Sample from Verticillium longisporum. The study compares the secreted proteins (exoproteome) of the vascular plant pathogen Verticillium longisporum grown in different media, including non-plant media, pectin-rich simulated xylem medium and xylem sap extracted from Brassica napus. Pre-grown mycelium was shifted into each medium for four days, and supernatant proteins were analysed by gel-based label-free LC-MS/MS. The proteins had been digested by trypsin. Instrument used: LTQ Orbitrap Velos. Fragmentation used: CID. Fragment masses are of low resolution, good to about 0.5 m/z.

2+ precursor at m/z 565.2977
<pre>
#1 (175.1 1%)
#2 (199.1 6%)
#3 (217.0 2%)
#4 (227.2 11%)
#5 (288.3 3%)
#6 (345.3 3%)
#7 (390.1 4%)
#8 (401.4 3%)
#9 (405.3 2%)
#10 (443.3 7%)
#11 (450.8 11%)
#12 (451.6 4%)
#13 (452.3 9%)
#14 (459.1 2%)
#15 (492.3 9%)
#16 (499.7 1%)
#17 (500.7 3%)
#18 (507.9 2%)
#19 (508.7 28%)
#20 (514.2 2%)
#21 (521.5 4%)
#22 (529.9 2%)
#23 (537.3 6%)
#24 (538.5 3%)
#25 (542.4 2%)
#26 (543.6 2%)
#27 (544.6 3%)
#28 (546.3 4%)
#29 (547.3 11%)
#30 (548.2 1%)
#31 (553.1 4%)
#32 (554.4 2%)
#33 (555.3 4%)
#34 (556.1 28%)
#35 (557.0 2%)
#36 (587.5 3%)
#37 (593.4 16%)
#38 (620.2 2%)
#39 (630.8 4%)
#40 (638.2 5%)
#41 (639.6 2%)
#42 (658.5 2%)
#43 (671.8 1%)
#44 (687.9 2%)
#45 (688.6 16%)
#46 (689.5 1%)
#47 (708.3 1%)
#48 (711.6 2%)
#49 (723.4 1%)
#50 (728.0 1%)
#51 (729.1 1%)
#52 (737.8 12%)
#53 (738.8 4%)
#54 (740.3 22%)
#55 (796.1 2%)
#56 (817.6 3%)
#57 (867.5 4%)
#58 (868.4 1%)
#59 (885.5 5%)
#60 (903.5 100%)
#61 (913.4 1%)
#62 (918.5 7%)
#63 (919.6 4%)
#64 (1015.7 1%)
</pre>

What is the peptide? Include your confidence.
{"LIYFTSTER": 0.99}

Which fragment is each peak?
a2 = 199.1; b2 = 227.2; b3 = 390.1; y3 = 405.3; y7 2+ = 452.3; y4 = 492.3; y8 2+ = 508.7; b4 = 537.3; precursor-H2O 2+ = 556.1; y5 = 593.4; b5 = 638.2; y6 = 740.3; y7-H2O = 885.5; y7 = 903.5

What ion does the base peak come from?
The peak at m/z 903.5 is the ion y7, which here means the last 7 residues (YFTSTER), charge 1+.

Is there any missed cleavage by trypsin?
No, none.

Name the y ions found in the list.
y3, y4, y5, y6, y7 and y8.

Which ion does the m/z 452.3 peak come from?
That peak, m/z 452.3, is y7 2+: the last 7 residues (YFTSTER), charge 2+.